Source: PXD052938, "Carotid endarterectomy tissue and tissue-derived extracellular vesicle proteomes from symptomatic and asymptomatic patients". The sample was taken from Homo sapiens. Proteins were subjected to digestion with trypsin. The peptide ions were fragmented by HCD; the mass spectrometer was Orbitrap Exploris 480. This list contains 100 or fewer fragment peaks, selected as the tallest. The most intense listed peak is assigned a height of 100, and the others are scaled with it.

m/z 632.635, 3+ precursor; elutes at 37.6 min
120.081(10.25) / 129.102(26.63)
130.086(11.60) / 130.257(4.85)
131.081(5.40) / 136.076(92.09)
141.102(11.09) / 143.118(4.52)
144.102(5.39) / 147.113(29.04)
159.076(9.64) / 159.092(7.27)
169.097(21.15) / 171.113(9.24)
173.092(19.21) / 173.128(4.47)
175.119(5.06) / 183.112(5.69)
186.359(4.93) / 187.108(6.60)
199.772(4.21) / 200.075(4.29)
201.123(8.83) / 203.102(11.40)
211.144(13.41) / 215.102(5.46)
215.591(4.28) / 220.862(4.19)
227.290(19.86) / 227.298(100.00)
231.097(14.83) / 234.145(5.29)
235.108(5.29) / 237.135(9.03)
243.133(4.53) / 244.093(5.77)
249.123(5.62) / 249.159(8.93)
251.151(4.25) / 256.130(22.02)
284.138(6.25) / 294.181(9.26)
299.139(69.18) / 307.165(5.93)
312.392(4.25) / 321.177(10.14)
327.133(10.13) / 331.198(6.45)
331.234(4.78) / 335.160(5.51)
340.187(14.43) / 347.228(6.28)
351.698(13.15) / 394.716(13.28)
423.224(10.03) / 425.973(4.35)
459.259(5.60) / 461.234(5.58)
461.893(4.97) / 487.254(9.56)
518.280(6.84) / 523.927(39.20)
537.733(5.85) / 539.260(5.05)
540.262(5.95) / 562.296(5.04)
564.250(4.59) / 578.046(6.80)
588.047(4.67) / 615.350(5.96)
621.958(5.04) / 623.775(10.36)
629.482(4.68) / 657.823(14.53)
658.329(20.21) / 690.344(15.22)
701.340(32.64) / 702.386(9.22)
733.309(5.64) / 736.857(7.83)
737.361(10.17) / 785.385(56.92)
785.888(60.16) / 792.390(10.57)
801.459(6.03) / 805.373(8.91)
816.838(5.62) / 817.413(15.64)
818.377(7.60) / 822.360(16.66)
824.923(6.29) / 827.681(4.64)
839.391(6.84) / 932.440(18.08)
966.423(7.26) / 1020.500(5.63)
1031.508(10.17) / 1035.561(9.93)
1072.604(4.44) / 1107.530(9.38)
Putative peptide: YYPASPWVDN[Deamidated]SRTPNK
Certainty: almost certain
Formula: C86H122N22O27; Calculated mass: 1894.8850 Da; Share of listed intensity explained: 48%; Protein: Voltage-dependent calcium channel subunit alpha-2/delta-1 (CACNA2D1, P54289); Protein's organism: Homo sapiens; Residues whose order the peaks leave open: P6-W7, T13-P14
Peak labels: 147.113 y1, 131.081 y2 2+, 459.259 y4, 615.350 y5, 702.386 y6, 351.698 y6 2+, 817.413 y7, 932.440 y8, 1031.508 y9, 657.823 y11 2+, 701.340 y12 2+, 736.857 y13 2+, 785.385 y14 2+, 523.927 y14 3+, 327.133 b2, 818.377 b14 2+, 129.102 y1-H2O, 130.086 y1-NH3, 564.250 b5-H2O, 299.139 a2, 256.130 int(PAS), 539.260 int(PASPW), 136.076 Imm-Y, 159.092 Imm-W, 658.329 y11 2+ isotope, 737.361 y13 2+ isotope, 785.888 y14 2+ isotope